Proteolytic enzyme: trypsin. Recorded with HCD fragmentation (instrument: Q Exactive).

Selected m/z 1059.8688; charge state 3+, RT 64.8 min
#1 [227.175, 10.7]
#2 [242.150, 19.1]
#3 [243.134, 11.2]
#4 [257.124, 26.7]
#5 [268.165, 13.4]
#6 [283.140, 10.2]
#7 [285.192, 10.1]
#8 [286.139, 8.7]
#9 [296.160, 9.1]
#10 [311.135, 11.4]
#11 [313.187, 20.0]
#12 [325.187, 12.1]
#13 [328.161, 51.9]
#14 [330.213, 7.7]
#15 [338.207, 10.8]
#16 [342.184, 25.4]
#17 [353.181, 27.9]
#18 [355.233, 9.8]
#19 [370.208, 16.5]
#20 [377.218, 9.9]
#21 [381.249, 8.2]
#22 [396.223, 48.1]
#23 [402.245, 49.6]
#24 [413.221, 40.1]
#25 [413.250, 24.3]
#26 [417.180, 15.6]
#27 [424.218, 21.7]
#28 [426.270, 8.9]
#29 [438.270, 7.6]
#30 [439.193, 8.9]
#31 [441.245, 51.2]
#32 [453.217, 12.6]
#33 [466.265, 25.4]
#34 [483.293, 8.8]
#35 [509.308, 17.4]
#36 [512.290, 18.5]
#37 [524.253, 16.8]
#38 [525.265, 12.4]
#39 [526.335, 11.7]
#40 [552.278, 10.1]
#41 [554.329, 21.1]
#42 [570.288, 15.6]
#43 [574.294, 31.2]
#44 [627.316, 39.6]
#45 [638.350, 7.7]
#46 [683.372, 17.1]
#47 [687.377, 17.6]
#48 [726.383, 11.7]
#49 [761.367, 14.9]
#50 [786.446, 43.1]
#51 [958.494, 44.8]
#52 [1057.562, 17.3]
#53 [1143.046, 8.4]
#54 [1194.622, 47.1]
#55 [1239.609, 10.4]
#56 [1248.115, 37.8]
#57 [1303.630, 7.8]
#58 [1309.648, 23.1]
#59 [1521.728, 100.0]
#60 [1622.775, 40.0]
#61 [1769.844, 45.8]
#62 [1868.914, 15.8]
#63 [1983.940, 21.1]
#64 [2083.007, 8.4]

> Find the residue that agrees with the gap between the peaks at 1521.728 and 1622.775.
The gap amounts to 101.047; the matching residue is threonine (T) at residue mass 101.048.

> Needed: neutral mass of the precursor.
Result 3176.585 Da; calc: (m/z − 1.00728) × 3.

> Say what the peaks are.
1521.728 y14, 328.161 b4, 441.245 b5, 402.245 y3, 1194.622 y11, 1769.844 y16, 958.494 y9, 786.446 y7, 413.221 internal PIMA, 1622.775 y15, 627.316 internal PIMAVD, 1248.115 y23 2+, 574.294 y5, 257.124 internal GAQ, 342.184 internal PIM, 413.250 a5, 1309.648 y12, 424.218 b5-NH3, 554.329 b6, 313.187 internal AQL, 242.150 internal QL, 512.290 internal PIMAV, 687.377 y6, 1057.562 y10, 683.372 b7, 370.208 internal GAQL, 417.180 internal MAVD, 761.367 y14 2+, 526.335 a6, 311.135 b4-NH3, 243.134 internal LE, 227.175 internal LL, 1239.609 y23-NH3 2+, 355.233 internal QLL, 426.270 internal AQLL, 286.139 internal AVD, 2083.007 y19, 1143.046 y21 2+, 1303.630 y24-H2O 2+

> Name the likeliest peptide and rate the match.
AGAQLLEPIMAVDVFTPDDHVGDVIGDLNR
Probability correct: 0.99

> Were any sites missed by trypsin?
No, none.

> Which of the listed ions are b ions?
b4, b5, b6 and b7.